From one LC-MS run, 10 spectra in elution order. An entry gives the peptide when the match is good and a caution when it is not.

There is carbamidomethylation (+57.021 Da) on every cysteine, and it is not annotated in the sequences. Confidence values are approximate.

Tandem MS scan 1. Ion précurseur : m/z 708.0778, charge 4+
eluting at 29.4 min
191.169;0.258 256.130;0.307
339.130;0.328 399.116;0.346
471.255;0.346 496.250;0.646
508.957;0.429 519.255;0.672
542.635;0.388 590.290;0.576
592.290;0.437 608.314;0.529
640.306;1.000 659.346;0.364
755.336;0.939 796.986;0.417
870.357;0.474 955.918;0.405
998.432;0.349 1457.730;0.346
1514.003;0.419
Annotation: 496.25 = y4 | 640.31 = y6 | 755.34 = y7 | 870.36 = y8 | 519.26 = b4
Leading candidate: FDKQPPNQRPGGYGSLDTDDGSSFSR picked at isotope +1 - 0.60

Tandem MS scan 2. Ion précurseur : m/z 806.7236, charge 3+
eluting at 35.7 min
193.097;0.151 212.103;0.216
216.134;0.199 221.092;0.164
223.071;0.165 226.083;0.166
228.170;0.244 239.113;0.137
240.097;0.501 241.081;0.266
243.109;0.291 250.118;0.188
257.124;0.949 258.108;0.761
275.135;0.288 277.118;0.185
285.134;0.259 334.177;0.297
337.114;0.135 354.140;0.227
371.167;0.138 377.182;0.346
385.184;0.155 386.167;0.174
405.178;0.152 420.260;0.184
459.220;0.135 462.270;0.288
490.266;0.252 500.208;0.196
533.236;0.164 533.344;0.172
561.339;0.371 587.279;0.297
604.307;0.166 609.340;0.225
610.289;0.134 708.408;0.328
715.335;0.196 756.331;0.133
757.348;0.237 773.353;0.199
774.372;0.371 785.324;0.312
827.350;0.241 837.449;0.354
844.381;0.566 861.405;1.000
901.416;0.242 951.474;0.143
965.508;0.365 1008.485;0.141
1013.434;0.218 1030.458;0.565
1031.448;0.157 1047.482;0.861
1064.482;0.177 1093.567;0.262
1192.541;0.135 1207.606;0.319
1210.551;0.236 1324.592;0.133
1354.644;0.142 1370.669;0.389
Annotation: 275.14 = y2 | 774.37 = y6 | 861.41 = y7 | 1047.48 = y8 | 1210.55 = y9 | 1324.59 = y10 | 228.17 = b2 | 561.34 = b5 | 708.41 = b6 | 837.45 = b7 | 965.51 = b8 | 1093.57 = b9 | 1207.61 = b10 | 604.31 = b10 2+ | 1370.67 = b11 | 257.12 = y2-H2O | 258.11 = y2-NH3 | 385.18 = y3-H2O | 386.17 = y3-NH3 | 500.21 = y4-NH3 | 757.35 = y6-NH3 | 844.38 = y7-NH3 | 1030.46 = y8-NH3 | 1192.54 = y9-H2O | 533.34 = a5 | 193.10 = internal-GY-CO | 216.13 = internal-SK | 221.09 = internal-GY | 243.11 = internal-QN | 277.12 = internal-FE | 334.18 = internal-GYL | 371.17 = internal-QQN | 405.18 = internal-FEQ | 459.22 = internal-SKEN | 462.27 = internal-KGYL | 533.24 = internal-FEQQ
Leading candidate: VKGYLFEQQNYWSKENQQQ picked at isotope +1 - 0.99
Modifications: none | Share of listed intensity explained: 66% | Cleavages seen: 11 of 18 | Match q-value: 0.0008 | Protein's organism: Chaetomium thermophilum

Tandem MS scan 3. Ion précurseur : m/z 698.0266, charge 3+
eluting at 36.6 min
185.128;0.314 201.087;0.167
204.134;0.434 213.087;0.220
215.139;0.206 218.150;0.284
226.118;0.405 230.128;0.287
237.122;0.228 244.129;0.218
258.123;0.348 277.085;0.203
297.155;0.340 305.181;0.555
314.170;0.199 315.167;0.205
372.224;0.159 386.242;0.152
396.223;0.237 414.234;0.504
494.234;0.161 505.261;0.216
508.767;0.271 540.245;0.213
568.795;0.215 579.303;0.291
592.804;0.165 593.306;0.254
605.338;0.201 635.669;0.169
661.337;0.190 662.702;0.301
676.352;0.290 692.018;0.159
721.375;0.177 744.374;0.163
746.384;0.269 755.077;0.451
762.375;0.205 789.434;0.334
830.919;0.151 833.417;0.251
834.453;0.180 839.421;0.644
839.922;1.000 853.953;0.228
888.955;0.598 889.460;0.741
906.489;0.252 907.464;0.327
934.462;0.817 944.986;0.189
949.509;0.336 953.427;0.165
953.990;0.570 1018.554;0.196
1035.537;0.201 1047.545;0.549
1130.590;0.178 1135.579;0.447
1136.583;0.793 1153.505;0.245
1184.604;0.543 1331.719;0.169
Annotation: 204.13 = y2 | 305.18 = y3 | 505.26 = y5 | 762.38 = y7 | 833.42 = y8 | 934.46 = y9 | 1047.55 = y10 | 1184.60 = y11 | 592.80 = y11 2+ | 661.34 = y12 2+ | 746.38 = y14 2+ | 839.42 = y16 2+ | 888.96 = y17 2+ | 635.67 = y18 3+ | 315.17 = b3 | 414.23 = b4 | 907.46 = b9 | 579.30 = b11 2+ | 244.13 = y5-H2O 2+ | 297.16 = b3-H2O | 396.22 = b4-H2O | 386.24 = a4 | 692.02 = p-NH3 3+ | 201.09 = internal-AE | 215.14 = internal-IT | 230.13 = internal-AW-CO | 258.12 = internal-AW | 593.31 = y11 2+ isotope | 839.92 = y16 2+ isotope | 889.46 = y17 2+ isotope
Leading candidate: ADKVADVAHHITAWAAETGK picked at isotope +1 - 0.99
Modifications: none | Share of listed intensity explained: 55% | Cleavages seen: 13 of 19 | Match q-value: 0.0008 | Protein's organism: Chaetomium thermophilum

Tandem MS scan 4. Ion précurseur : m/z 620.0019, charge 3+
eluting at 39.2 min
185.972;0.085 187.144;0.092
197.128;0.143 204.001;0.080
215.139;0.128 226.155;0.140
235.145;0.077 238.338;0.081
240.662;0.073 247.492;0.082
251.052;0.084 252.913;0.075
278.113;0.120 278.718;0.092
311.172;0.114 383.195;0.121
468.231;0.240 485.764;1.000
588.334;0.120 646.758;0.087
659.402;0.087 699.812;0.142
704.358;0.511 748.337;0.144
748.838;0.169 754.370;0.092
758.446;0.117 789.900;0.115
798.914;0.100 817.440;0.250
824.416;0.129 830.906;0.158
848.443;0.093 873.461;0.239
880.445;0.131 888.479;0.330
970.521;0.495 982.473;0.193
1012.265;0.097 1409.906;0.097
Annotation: 588.33 = y6 | 758.45 = y8 | 873.46 = y9 | 970.52 = y10 | 485.76 = y10 2+ | 704.36 = b8 | 817.44 = b9 | 888.48 = b10 | 383.20 = internal-PN[Deamidated]GL
Leading candidate: KSSGSGSLLAPN[Deamidated]GLLAAADK - 0.75

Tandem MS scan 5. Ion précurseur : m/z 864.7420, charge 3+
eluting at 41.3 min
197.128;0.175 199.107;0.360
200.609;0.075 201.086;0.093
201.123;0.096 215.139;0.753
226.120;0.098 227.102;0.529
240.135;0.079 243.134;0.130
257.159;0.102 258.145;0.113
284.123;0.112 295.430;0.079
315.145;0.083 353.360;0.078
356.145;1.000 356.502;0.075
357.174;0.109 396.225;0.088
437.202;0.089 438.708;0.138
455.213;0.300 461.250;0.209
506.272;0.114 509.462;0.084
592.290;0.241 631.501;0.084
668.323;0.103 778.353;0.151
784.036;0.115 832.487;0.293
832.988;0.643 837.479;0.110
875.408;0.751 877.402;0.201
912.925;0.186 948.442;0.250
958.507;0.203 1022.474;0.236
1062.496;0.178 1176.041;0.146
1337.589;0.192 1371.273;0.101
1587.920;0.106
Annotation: 461.25 = y3 | 592.29 = y4 | 778.35 = y6 | 875.41 = y7 | 1022.47 = y8 | 1337.59 = y11 | 243.13 = b2 | 257.16 = y2-H2O | 258.15 = y2-NH3 | 215.14 = a2 | 284.12 = internal-PAD | 356.15 = internal-PEE | 455.21 = internal-PEEV
Leading candidate: EIPEEVAAATDKSNNFPADMWQK picked at isotope +1 - 0.80 / EIPEEVAAATDKSNN[Deamidated]FPADMWQK - 0.05 / EIPEEVAAATDKSN[Deamidated]NFPADMWQK - 0.05
Deamidation and a 13C precursor both add about 1 Da.
Protein's organism: Chaetomium thermophilum

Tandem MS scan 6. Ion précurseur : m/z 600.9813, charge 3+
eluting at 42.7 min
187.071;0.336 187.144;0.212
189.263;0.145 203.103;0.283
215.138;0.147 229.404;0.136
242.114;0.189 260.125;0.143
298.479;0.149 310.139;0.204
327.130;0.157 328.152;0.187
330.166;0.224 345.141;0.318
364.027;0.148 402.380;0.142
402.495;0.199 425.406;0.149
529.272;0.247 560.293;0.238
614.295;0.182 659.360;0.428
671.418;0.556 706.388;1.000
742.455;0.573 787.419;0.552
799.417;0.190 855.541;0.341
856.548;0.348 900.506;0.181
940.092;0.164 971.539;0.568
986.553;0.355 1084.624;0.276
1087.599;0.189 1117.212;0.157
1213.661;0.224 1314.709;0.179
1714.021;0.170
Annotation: 560.29 = y4 | 659.36 = y5 | 787.42 = y6 | 900.51 = y7 | 971.54 = y8 | 1084.62 = y9 | 1213.66 = y10 | 1314.71 = y11 | 706.39 = y12 2+ | 799.42 = y14 2+ | 203.10 = b2 | 260.13 = b3 | 242.11 = b3-H2O | 187.07 = internal-GE | 310.14 = internal-EPT-H2O | 328.15 = internal-EPT
Leading candidate: TTGEPTEIALQVFTHR picked at isotope +1 - 0.99
Modifications: none | Share of listed intensity explained: 49% | Cleavages seen: 11 of 15 | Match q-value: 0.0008 | Protein's organism: Chaetomium thermophilum

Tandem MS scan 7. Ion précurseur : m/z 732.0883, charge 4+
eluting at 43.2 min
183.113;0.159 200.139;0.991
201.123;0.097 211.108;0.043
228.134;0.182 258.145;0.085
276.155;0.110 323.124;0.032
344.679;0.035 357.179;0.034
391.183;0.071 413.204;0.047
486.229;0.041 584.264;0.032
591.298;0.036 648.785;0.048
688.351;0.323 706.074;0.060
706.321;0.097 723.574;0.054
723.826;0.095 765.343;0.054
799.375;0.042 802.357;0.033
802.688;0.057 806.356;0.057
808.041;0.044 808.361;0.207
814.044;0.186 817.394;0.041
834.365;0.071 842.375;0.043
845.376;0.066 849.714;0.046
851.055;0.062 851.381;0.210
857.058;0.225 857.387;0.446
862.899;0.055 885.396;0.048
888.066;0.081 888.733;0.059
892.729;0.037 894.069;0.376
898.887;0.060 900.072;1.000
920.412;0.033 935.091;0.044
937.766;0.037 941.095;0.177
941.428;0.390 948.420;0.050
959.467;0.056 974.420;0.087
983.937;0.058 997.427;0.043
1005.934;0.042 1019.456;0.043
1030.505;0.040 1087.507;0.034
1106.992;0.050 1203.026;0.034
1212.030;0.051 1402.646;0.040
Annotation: 276.16 = y2 | 391.18 = y3 | 591.30 = y5 | 688.35 = y6 | 344.68 = y6 2+ | 817.39 = y7 | 959.47 = y9 | 1030.51 = y10 | 648.79 = y12 2+ | 806.36 = y15 2+ | 862.90 = y16 2+ | 920.41 = y17 2+ | 1106.99 = y20 2+ | 814.04 = y22 3+ | 857.06 = y23 3+ | 900.07 = y24 3+ | 937.77 = y25 3+ | 228.13 = b2 | 357.18 = b3 | 898.89 = b15 2+ | 948.42 = b16 2+ | 983.94 = b17 2+ | 1019.46 = b18 2+ | 258.15 = y2-H2O | 799.38 = y7-H2O | 211.11 = b2-NH3 | 1203.03 = b22-NH3 2+ | 200.14 = a2 | 183.11 = internal-TV-H2O | 201.12 = internal-TV | 413.20 = internal-PSID | 486.23 = internal-EEAR | 857.39 = y23 3+ isotope
Leading candidate: NIEEARPFEDLTVDEVAAAEPSIDEK and a calcium ion in place of two protons (+37.947 Da), position not fixed by the fragments - 0.90
Protein's organism: Chaetomium thermophilum

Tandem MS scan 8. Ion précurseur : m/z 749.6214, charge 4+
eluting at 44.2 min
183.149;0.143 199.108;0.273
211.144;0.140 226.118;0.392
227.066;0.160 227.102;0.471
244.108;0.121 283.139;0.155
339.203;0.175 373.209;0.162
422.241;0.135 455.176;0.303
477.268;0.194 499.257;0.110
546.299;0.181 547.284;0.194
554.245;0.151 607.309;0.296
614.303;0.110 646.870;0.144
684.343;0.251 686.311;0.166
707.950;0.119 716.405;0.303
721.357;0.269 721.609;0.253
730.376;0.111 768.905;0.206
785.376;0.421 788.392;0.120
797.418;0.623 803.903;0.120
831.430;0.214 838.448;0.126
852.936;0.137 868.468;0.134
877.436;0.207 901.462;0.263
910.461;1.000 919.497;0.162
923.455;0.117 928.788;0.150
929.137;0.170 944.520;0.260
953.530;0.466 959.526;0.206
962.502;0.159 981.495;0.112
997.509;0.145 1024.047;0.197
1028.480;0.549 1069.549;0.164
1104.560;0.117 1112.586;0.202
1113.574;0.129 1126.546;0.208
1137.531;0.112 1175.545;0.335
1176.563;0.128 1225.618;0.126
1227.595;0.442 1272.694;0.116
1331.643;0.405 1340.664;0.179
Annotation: 547.28 = y5 | 684.34 = y6 | 797.42 = y7 | 868.47 = y8 | 997.51 = y9 | 499.26 = y9 2+ | 1126.55 = y10 | 1227.60 = y11 | 614.30 = y11 2+ | 1340.66 = y12 | 768.91 = y14 2+ | 910.46 = y17 2+ | 607.31 = y17 3+ | 686.31 = b7 | 785.38 = b8 | 1028.48 = b10 | 1175.55 = b11 | 852.94 = y16-H2O 2+ | 901.46 = y17-H2O 2+ | 1331.64 = y25-H2O 2+ | 199.11 = internal-PE-CO | 227.10 = internal-PE | 244.11 = internal-WG
Leading candidate: KGEGENAVWGFPEGPVLTEEALHETAAR picked at isotope +1 - 0.90
Modifications: none | Share of listed intensity explained: 49% | Cleavages seen: 13 of 27 | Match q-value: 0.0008 | Protein's organism: Chaetomium thermophilum

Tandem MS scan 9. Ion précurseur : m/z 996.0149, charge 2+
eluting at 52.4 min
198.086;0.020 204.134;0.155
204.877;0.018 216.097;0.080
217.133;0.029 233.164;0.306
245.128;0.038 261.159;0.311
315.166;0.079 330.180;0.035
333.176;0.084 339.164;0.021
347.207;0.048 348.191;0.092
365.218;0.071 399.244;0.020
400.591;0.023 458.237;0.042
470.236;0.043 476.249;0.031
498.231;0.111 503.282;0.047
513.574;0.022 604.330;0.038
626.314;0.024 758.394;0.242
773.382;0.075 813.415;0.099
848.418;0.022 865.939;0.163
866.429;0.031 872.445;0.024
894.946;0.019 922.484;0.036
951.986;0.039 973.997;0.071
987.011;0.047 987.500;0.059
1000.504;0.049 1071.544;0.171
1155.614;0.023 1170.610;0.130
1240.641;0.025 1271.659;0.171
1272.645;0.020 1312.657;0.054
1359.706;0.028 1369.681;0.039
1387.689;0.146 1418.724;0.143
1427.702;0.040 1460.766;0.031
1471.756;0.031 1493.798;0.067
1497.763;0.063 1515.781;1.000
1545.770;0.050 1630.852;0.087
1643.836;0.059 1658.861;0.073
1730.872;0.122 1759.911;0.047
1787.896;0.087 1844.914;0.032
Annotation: nothing assigned
Leading candidate: not identified

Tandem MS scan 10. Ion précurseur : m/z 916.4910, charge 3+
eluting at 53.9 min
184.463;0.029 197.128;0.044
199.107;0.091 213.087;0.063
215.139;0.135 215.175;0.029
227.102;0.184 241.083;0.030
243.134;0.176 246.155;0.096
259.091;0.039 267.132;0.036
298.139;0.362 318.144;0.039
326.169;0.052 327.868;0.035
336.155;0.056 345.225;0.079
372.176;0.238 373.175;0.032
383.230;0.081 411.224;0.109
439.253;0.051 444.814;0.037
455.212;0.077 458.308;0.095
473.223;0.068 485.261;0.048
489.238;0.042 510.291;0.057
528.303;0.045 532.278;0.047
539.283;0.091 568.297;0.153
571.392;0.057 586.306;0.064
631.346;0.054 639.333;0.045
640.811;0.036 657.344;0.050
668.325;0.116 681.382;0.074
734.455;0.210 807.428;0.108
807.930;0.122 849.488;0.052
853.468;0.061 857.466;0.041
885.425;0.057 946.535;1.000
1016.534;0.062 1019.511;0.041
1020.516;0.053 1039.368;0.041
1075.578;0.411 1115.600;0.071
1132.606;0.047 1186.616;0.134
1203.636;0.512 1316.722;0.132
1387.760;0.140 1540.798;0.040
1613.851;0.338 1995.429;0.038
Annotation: 246.16 = y2 | 345.23 = y3 | 458.31 = y4 | 571.39 = y5 | 734.46 = y6 | 849.49 = y7 | 946.54 = y8 | 1075.58 = y9 | 1203.64 = y10 | 1316.72 = y11 | 1387.76 = y12 | 1613.85 = y14 | 807.43 = y14 2+ | 243.13 = b2 | 372.18 = b3 | 485.26 = b4 | 586.31 = b5 | 1186.62 = y10-NH3 | 568.30 = b5-H2O | 681.38 = b6-H2O | 853.47 = b8-H2O | 1016.53 = b9-H2O | 1115.60 = b10-H2O | 215.14 = a2 | 197.13 = internal-VP | 199.11 = internal-PE-CO | 213.09 = internal-PD | 227.10 = internal-PE | 241.08 = internal-EE-H2O | 259.09 = internal-EE | 298.14 = internal-PEA | 318.14 = internal-ATY-H2O | 326.17 = internal-VPE | 336.16 = internal-ATY | 411.22 = internal-PEAI | 473.22 = internal-EEIT | 539.28 = internal-PEAIQ | 668.33 = internal-PEAIQE | 807.93 = y14 2+ isotope
Leading candidate: IEEITIATYVPEAIQEPDYLLVAR picked at isotope +1 - 0.99
Modifications: none | Share of listed intensity explained: 84% | Cleavages seen: 16 of 23 | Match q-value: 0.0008 | Protein's organism: Chaetomium thermophilum

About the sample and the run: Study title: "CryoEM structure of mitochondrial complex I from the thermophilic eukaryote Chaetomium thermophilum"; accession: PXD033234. Sample source (organism): Thermochaetoides thermophila. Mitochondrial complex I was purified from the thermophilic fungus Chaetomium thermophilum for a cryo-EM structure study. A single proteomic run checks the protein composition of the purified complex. Conditions of this sample: material: purified mitochondrial complex I. Digest: trypsin. Measured on Orbitrap Fusion Lumos (HCD).